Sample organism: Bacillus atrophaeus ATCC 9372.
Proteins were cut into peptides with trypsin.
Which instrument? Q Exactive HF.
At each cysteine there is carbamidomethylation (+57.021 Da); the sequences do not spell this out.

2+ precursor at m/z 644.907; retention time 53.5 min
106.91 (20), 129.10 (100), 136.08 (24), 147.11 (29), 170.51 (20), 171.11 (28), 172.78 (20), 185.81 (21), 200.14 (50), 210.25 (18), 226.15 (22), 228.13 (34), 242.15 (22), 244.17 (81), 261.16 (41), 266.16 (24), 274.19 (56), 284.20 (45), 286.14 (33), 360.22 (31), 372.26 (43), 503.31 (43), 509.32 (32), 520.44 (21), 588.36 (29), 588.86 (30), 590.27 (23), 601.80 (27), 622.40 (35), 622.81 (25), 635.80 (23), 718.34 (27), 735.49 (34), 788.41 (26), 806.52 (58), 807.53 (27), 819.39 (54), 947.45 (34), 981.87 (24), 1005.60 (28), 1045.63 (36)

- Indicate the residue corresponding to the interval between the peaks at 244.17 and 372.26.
  For a gap of 128.09, the match is lysine (K), with residue mass 128.09.

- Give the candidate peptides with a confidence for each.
  LGIAQAILHKPK
P(correct): 98%

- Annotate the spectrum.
  129.10 → y1-H2O
147.11 → y1
171.11 → b2
226.15 → y2-H2O
242.15 → internal-GIA
244.17 → y2
284.20 → b3
372.26 → y3
503.31 → y9++
509.32 → y4
588.36 → y11++
588.86 → y11++ isotope
622.40 → y5
735.49 → y6
806.52 → y7
1005.60 → y9

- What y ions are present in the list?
  y1, y2, y3, y4, y5, y6, y7, y9 and y11.

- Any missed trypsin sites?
  No site was missed.

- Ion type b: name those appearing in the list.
  b2 and b3.

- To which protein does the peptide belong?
  ABC transporter ATP-binding protein (BATR1942_20975, A0ABN3ZHP2), residues 142 to 153; number of other genes with the same peptide: 1.